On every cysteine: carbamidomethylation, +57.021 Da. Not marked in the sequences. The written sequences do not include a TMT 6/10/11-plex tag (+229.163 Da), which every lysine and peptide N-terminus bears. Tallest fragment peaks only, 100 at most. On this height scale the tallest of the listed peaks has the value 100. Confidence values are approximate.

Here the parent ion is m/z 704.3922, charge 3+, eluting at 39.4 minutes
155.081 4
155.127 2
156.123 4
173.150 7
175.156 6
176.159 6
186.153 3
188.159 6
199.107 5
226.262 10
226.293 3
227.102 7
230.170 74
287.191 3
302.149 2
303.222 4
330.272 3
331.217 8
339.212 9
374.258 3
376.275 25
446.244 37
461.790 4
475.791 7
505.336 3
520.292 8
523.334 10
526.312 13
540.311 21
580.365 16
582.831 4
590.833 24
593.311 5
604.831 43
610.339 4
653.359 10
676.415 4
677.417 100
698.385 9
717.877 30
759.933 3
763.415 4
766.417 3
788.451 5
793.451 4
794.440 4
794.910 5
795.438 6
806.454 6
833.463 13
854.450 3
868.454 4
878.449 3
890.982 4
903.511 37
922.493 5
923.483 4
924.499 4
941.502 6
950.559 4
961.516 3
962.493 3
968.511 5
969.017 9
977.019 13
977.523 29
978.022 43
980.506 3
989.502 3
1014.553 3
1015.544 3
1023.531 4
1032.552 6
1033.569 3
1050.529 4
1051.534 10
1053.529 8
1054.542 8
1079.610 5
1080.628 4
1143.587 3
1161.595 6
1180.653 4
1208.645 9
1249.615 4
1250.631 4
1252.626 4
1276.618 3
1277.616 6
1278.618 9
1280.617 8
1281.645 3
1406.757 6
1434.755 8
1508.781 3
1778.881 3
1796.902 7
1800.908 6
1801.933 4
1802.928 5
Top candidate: TDFKEEPEPGFK (prob. 99%)
Modifications: only the fixed ones | Molecular formula: C89[13C]12H154N17[15N]3O28 | Intensity explained: 59% | Bonds covered: 11 of 11 | From protein: Glutamine--tRNA ligase (QARS1, P47897) | Organism: Homo sapiens | Residues whose order the peaks leave open: none
Fragment matches: {"y1+": 376.275, "y3+": 580.365, "y4+": 677.417, "y4++": 339.212, "y5+": 806.454, "y6+": 903.511, "y7+": 1032.552, "y8+": 1161.595, "y9++": 759.933, "y10++": 833.463, "y11++": 890.982, "b1+": 331.217, "b2+": 446.244, "b3+": 593.311, "b4+": 950.559, "b4++": 475.791, "b5+": 1079.610, "b5++": 540.311, "b6+": 1208.645, "b6++": 604.831, "b7++": 653.359, "b8+": 1434.755, "b8++": 717.877, "b10++": 794.910, "b11++": 868.454, "y2-H2O+": 505.336, "y5-H2O+": 788.451, "y7-H2O+": 1014.553, "y8-H2O+": 1143.587, "a1+": 303.222, "a6+": 1180.653, "a8+": 1406.757, "parent-H2O+++": 698.385, "internal PG": 155.081, "internal EP-CO": 199.107, "internal EP": 227.102, "internal PGF": 302.149, "internal FKEE": 763.415, "tag ion": 230.170}

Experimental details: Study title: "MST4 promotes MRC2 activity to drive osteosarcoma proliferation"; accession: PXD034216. Species of origin: Homo sapiens. Sample conditions: strain: SaOS-2; material: osteosarcoma cells; tmt mix: MST4 overexpression and empty vector control, three replicates each. The proteins underwent trypsin digestion. The spectra come from Orbitrap Fusion, and fragmentation was by HCD.